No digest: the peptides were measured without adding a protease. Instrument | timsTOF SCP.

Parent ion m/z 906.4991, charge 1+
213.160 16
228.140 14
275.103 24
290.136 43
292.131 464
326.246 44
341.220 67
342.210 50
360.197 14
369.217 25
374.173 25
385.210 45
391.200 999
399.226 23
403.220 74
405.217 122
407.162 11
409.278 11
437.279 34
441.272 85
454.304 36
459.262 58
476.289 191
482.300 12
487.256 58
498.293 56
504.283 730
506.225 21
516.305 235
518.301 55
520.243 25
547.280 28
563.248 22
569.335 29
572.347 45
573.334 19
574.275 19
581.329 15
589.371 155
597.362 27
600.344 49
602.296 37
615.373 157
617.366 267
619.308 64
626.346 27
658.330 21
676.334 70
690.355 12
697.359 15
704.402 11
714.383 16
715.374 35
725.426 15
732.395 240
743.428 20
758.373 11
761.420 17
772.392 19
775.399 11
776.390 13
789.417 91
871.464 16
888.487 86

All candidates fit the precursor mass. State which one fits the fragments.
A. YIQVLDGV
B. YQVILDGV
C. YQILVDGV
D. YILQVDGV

B fits best. Count of matched b and y ions: 8 for A, 11 for B, 9 for C and 6 for D.

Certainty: confident
Labelled peaks: int VI (213.16); y3 (290.14); b2 (292.13); int VIL (326.25); int QVI (341.22); y4-H2O (385.21); b3 (391.20); int ILDG (399.23); y4 (403.22); int VILD (441.27); int QVIL (454.30); a4 (476.29); b4-NH3 (487.26); y5-H2O (498.29); b4 (504.28); y5 (516.31); a5 (589.37); y6-H2O (597.36); b5-NH3 (600.34); y6 (615.37); b5 (617.37); a6 (704.40); b6-H2O (714.38); b6-NH3 (715.37); y7-H2O (725.43); b6 (732.40); y7 (743.43); a7 (761.42); b7-NH3 (772.39); b7 (789.42); precursor-H2O (888.49)